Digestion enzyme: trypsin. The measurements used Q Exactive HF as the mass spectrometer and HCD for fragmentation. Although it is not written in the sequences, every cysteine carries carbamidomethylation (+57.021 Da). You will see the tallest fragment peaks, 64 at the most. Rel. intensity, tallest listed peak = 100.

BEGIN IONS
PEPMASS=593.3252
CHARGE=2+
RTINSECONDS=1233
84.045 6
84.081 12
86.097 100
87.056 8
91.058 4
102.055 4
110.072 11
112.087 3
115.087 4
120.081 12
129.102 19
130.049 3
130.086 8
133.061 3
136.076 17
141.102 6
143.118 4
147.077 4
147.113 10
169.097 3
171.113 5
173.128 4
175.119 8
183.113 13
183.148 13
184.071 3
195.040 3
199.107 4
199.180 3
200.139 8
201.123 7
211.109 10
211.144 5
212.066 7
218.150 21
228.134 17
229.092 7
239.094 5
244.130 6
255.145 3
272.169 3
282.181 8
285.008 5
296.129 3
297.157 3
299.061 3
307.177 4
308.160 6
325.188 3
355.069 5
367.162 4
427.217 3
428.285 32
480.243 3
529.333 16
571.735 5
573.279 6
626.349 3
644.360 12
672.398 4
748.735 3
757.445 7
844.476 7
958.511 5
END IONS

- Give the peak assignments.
    147.113 y(1) +K
  218.150 y(2) +A
  428.285 y(4) +PI
  529.333 y(5) +T
  644.360 y(6) +D
  757.445 y(7) +L
  844.476 y(8) +S
  958.511 y(9) +N
  228.134 b(2) +IN
  129.102 y(1)-H2O
  130.086 y(1)-NH3
  201.123 y(2)-NH3
  626.349 y(6)-H2O
  211.109 b(2)-NH3
  200.139 a(2)
  171.113 internal TP-CO
  183.148 internal PI-CO
  199.107 internal TP
  211.144 internal PI
  229.092 internal NN
  282.181 internal PIA
  427.217 internal LDTP
  84.081 imm. K-NH3
  86.097 imm. L/I
  87.056 imm. N

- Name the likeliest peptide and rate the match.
  INNSLDTPIAK (prob. 0.99)

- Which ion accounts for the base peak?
  m/z 86.097 = imm. L/I; the immonium ion of leucine or isoleucine.